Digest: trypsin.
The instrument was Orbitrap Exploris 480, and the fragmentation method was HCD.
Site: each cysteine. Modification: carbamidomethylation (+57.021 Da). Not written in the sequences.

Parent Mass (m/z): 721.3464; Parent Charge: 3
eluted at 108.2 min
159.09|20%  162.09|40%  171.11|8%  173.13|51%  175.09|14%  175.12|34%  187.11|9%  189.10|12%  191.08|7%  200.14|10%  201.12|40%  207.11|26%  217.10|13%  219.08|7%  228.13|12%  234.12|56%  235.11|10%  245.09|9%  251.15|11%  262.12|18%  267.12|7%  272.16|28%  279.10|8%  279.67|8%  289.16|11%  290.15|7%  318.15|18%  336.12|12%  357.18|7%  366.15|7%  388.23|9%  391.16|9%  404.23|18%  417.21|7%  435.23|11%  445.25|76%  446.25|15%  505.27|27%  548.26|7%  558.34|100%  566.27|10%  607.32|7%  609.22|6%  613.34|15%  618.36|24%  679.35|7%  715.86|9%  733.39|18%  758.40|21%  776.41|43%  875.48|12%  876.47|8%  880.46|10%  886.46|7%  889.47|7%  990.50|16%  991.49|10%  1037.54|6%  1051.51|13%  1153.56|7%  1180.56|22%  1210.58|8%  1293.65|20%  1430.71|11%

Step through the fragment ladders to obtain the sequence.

The precursor m/z of 721.3464 at charge 3+ translates to a neutral mass of 2161.017 Da.

y-ion ladder, read starting at the C-terminus, from H2O plus a proton (19.018):
y1 175.12: +156.10 = R
y3 388.23: +213.11 = a mass that would fit G + R, or N + V
y4 445.25: +57.02 = G
y5 558.34: +113.09 = L/I
y ion 776.41: +218.07 = a mass that would fit A + M(+15.99), or M + S
y ion 875.48: +99.07 = V
y ion 990.50: +115.02 = D
y ion 1153.56: +163.06 = Y
y ion 1210.58: +57.02 = G
Delta (MH+ - last y): 951.44 = a gap (residues unknown)

Take a proton (1.007) as the start and read the b series from the N-terminus:
b2 201.12: +200.11 = a mass that would fit L/I + S, or T + V
b3 272.16: +71.04 = A
b4 435.23: +163.07 = Y
b5 566.27: +131.04 = M
b6 679.35: +113.08 = L/I

The complement of y 1210.58 lies 273.10 from b 679.35: a mass that would fit C(+57.02) + L/I, or S + W

What the steps support is {200.11}AYML{273.10}GYDV{218.07}LG{213.11}R; they leave the rest open. Any L could be I.

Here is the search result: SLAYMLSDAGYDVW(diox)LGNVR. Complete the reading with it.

200.11 = SL (calculated 200.116)
273.10 = SDA (calculated 273.096)
218.07 = W(diox) (calculated 218.069)
213.11 = NV (calculated 213.111)
Its calculated mass is 2161.015 Da, and the precursor gives 2161.017.

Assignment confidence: fairly high
Annotation: immonium W at 159.09, internal-LG at 171.11, a2 at 173.13, y1 at 175.12, b2 at 201.12, internal-AY-CO at 207.11, internal-AY at 235.11, b3 at 272.16, internal-YD at 279.10, y5++ at 279.67, internal-VW(diox)-CO at 290.15, internal-VW(diox) at 318.15, internal-GYD at 336.12, internal-AYM at 366.15, y3 at 388.23, b4-H2O at 417.21, b4 at 435.23, y4 at 445.25, b5-H2O at 548.26, y5 at 558.34, b5 at 566.27, b6 at 679.35, y6 at 776.41, y7 at 875.48, y8 at 990.50, y9 at 1153.56, y10 at 1210.58